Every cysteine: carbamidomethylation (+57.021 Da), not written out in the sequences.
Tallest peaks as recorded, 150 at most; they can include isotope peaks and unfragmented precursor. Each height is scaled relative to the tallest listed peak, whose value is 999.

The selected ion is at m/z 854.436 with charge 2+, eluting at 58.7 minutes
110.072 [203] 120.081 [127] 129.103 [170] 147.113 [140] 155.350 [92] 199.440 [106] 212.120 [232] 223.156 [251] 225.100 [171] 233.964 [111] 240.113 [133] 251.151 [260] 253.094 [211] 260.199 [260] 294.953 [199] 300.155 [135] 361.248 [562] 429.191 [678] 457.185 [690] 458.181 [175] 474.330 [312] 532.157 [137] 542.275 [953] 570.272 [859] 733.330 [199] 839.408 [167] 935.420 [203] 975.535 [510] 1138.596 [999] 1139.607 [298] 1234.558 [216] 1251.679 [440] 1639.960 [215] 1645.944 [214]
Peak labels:
- y1 +K, 147.113
- y2 +L, 260.199
- y3 +T, 361.248
- y4 +L, 474.330
- y9, 975.535
- y10 +Y, 1138.596
- y11 +I, 1251.679
- b4, 457.185
- b5 +I, 570.272
- b6 +Y, 733.330
- b11, 1234.558
- y1-H2O, 129.103
- a4, 429.191
- a5, 542.275
- internal HI-CO, 223.156
- internal DH-CO, 225.100
- internal HI, 251.151
- internal DH, 253.094
- internal DLA, 300.155
- Imm-H, 110.072
- Imm-F, 120.081
- y10 13C, 1139.607
Suggested sequence: FGDHIYSDLADLTLK
Confidence in the match: very high
Theoretical neutral mass: 1706.8516 Da
Cleavages seen: 7 of 14
From protein: 5'-nucleotidase domain-containing protein 3 (NT5DC3, Q86UY8)
Location: 387-401
Observed mass: 1706.857 Da
Order not shown by the fragments: F1-H4, S7-D11

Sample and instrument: Species of origin: Homo sapiens. Note that fragmentation was by HCD.